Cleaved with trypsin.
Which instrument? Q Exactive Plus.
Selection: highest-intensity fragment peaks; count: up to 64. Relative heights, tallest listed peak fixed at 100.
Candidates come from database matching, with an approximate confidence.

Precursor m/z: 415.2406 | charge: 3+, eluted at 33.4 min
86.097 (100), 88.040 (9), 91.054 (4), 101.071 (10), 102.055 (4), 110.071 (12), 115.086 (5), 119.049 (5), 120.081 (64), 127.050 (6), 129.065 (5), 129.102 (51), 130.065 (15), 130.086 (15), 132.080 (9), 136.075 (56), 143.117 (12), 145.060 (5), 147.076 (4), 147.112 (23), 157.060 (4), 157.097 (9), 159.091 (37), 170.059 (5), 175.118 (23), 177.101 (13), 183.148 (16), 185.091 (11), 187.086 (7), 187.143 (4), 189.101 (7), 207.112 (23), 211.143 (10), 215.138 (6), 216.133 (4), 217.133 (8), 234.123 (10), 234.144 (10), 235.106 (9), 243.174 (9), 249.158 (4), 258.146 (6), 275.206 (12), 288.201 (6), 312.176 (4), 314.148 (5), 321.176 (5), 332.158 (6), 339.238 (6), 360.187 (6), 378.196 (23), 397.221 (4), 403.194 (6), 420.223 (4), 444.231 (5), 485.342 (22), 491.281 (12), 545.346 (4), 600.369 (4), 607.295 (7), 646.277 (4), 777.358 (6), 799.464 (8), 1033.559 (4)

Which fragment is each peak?
imm L/I	86.097
imm D	88.040
imm Q	101.071
imm F	120.081
y1-H2O	129.102
y1-NH3	130.086
y1	147.112
a2	183.148
b2	211.143
y4++	243.174
y2	275.206
PSF-H2O internal	314.148
PSF internal	332.158
PIK internal	339.238
PSFA internal	403.194
y4	485.342
y5	600.369
PSFAQD internal	646.277
y7	799.464
y9	1033.559

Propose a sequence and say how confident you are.
1. LPSFAQDPIKK (prob. 99%)